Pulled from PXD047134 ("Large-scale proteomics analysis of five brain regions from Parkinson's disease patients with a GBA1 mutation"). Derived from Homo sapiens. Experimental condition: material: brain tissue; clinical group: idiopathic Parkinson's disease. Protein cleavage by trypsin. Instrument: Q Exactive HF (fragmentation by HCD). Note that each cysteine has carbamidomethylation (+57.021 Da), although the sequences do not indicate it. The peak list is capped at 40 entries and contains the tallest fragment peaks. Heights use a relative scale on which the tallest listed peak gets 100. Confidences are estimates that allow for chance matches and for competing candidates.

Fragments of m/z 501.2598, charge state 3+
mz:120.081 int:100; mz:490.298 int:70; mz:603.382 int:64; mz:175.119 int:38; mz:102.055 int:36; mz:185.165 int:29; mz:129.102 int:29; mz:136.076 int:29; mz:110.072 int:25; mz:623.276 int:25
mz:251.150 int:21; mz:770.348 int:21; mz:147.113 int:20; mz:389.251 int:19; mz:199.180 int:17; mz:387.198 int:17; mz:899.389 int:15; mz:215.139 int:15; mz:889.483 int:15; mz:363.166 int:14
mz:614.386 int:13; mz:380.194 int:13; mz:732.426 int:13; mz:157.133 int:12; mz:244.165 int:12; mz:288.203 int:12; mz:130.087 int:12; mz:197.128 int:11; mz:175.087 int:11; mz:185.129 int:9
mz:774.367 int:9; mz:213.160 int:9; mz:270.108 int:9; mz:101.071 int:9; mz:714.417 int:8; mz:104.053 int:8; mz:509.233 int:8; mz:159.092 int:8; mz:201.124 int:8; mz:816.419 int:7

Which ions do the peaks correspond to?
y(1) +R 175.119
y(2) +L 288.203
y(3) +T 389.251
y(4) +T 490.298
y(5) +I 603.382
y(6) +E 732.426
b(2) +LH 251.150
b(3) +E 380.194
b(4) +E 509.233
b(5) +N 623.276
b(6) +F 770.348
b(7) +E 899.389
y(6)-H2O 714.417
int. IT-H2O 197.128
int. IT 215.139
imm(E) 102.055
imm(H) 110.072
imm(F) 120.081

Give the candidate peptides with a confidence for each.
LHEENFEITTLR 99%

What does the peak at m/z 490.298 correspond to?
The peak at m/z 490.298 is the ion y(4), which here means the last 4 residues (TTLR), charge 1+.

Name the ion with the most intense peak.
The ion observed at m/z 120.081 is imm(F). It represents the immonium ion of phenylalanine.

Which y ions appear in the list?
y1, y2, y3, y4, y5 and y6.

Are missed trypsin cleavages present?
None were missed.